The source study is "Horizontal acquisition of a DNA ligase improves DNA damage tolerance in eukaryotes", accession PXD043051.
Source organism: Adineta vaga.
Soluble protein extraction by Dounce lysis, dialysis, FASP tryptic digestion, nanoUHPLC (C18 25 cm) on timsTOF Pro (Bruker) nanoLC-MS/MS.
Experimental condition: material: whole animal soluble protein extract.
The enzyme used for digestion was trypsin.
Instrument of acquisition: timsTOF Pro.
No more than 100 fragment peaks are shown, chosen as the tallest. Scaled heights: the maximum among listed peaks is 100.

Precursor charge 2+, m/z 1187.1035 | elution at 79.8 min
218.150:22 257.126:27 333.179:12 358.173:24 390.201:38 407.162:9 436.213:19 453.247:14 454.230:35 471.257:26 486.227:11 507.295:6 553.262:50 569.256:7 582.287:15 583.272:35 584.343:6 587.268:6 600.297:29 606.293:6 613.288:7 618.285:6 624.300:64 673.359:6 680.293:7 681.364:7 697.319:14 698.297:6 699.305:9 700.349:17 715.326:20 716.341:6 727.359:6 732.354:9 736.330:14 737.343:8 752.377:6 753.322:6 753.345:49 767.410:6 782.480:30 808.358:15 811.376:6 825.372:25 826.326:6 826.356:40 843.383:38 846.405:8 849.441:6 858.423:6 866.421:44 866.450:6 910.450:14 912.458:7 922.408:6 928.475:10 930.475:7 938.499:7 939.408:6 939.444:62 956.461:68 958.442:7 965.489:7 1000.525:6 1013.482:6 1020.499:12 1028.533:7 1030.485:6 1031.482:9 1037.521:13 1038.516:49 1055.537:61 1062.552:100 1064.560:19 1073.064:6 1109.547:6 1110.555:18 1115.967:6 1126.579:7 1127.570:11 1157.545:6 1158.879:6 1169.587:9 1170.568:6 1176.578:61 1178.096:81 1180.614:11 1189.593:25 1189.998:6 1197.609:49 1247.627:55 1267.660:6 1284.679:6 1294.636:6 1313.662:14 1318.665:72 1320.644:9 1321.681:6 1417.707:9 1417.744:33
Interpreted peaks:
218.15	y2 +AK
333.18	y3 +N(+0.98)
390.20	y4 +G
553.26	y5 +Y
624.30	y6 +A
753.35	y7 +E
866.42	y8 +L
965.49	y9 +V
1062.55	y10 +P
1176.58	y11 +N
1247.63	y12 +A
1318.67	y13 +A
1417.74	y14 +V
257.13	b2 +QQ
358.17	b3 +T
471.26	b4 +L
600.30	b5 +E
715.33	b6 +D
843.38	b7 +Q
956.46	b8 +I
1055.54	b9 +V
1126.58	b10 +A
1197.61	b11 +A
453.25	b4-H2O
454.23	b4-NH3
582.29	b5-H2O
583.27	b5-NH3
697.32	b6-H2O
698.30	b6-NH3
825.37	b7-H2O
826.36	b7-NH3
939.44	b8-NH3
1037.52	b9-H2O
1038.52	b9-NH3
1109.55	b10-NH3
1294.64	b12-NH3
928.48	a8
1178.10	prec-H2O 2+
673.36	int. PVLEAY
Peptide call: QQTLEDQIVAANPVLEAYGN(+0.98)AK
Reliability: 98%
Alternative assignments: none in contention
Elemental formula: C103H165N27O37
Mass error: +2.7 ppm
Precursor neutral mass: 2372.192 Da
Order taken from the database: A21-K22